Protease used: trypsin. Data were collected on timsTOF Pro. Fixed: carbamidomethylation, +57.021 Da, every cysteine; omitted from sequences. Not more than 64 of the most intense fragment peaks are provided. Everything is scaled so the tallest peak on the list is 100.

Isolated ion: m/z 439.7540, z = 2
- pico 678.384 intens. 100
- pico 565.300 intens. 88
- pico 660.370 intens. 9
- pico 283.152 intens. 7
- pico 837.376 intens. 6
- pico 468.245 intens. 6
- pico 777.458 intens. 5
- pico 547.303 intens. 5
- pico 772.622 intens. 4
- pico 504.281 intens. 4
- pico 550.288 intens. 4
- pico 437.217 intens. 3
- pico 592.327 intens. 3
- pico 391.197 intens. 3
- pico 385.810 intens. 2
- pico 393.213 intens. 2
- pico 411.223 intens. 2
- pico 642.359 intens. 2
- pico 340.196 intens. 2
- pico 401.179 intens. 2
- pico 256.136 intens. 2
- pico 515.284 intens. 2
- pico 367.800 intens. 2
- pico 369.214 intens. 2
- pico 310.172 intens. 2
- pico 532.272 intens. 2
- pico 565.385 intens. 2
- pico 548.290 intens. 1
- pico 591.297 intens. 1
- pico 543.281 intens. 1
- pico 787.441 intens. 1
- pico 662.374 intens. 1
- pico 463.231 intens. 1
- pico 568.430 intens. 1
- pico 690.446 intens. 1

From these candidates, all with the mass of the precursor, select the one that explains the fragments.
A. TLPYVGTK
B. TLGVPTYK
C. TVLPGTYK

The answer is C. A count of matched b and y ions gives 1 for A, 3 for B and 7 for C.

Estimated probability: 99%
Explained peaks:
678.384  y6
565.300  y5
660.370  y6-H2O
283.152  y5 2+
468.245  y4
777.458  y7
393.213  y3-H2O
411.223  y3
369.214  internal LPGT
310.172  y2